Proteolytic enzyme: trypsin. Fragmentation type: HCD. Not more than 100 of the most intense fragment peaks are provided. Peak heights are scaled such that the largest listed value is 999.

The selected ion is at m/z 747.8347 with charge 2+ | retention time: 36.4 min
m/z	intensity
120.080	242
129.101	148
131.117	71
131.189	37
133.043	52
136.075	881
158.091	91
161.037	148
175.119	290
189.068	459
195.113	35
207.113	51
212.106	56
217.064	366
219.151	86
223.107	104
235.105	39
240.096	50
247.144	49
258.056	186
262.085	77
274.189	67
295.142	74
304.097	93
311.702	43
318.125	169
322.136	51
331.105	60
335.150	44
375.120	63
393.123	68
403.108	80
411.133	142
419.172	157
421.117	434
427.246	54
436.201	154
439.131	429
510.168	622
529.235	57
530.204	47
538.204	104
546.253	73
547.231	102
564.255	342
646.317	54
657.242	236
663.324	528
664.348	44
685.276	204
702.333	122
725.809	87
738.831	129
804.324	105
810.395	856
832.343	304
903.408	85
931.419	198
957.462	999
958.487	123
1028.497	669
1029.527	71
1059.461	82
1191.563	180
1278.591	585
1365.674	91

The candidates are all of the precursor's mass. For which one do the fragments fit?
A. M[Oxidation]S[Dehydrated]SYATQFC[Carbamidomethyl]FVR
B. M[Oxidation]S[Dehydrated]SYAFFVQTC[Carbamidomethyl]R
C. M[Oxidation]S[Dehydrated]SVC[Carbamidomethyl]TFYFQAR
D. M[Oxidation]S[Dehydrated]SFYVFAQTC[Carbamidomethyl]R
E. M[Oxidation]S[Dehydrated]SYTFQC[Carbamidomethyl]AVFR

Choice B (M[Oxidation]S[Dehydrated]SYAFFVQTC[Carbamidomethyl]R). Matched b and y ions per candidate: 9 for A, 16 for B, 5 for C, 10 for D and 6 for E.

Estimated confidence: highly likely, 90%
Fragment ions:
120.080 → immonium F
133.043 → immonium C(cam)
136.075 → immonium Y
158.091 → y1-NH3
175.119 → y1
189.068 → a2
217.064 → b2
219.151 → internal-FV-CO
247.144 → internal-FV
262.085 → internal-TC[Carbamidomethyl]
295.142 → internal-FF
304.097 → b3
318.125 → y2-NH3
335.150 → y2
419.172 → y3-NH3
436.201 → y3
538.204 → b5
546.253 → y4-H2O
547.231 → y4-NH3
564.255 → y4
663.324 → y5
685.276 → b6
738.831 → precursor-H2O(2+)
810.395 → y6
832.343 → b7
957.462 → y7
1028.497 → y8
1059.461 → b9
1191.563 → y9
1278.591 → y10